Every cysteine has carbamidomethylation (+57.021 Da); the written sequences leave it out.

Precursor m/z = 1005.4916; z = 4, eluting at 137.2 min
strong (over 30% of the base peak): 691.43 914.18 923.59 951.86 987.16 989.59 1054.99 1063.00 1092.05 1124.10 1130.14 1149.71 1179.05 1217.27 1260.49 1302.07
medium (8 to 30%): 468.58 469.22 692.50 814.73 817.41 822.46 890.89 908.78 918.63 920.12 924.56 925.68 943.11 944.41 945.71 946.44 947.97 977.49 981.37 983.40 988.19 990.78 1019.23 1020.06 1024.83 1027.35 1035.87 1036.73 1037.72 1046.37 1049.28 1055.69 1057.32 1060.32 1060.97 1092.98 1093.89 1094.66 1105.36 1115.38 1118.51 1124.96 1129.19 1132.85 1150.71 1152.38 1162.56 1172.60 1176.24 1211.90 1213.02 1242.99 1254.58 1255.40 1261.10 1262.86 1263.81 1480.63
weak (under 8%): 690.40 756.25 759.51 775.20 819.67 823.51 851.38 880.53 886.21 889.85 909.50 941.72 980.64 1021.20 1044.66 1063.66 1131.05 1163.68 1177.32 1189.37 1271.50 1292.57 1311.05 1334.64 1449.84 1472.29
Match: QIEDFNSNIEYNQTHPDSIFVQHLLITMPQSFGR
Confidence in the match: confident
Mods: none
Mass error: +1.3 ppm
Share of listed intensity explained: 26%
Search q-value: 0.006
Protein match: N-acetyltransferase family protein (NWMN_2596, A0A0H3KAT2)
Species: Staphylococcus aureus
Stretches of unproven order: Q1-E3, F5-S7, N8-I9, E10-Q13, P16-H23, P29-R34
Peak assignments: 691.43: y6, 692.50: y6 isotope, 775.20: y20 3+, 817.41: b7-NH3, 822.46: y7, 823.51: y7 isotope, 923.59: y8, 924.56: y8 isotope, 987.16: y25 3+, 1063.00: y27 3+, 1093.89: y19 2+, 1149.71: y10, 1150.71: y10 isotope, 1172.60: b10-H2O, 1179.05: y30 3+, 1213.02: y21 2+, 1217.27: y31 3+, 1262.86: y11

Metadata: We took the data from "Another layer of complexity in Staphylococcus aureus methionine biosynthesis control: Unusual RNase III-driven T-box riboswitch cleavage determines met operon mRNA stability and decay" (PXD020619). Organism: Staphylococcus aureus subsp. aureus str. Newman. Enzyme: trypsin. Fragmentation was carried out by CID. Low-resolution MS/MS; allow 0.5 m/z on fragment masses.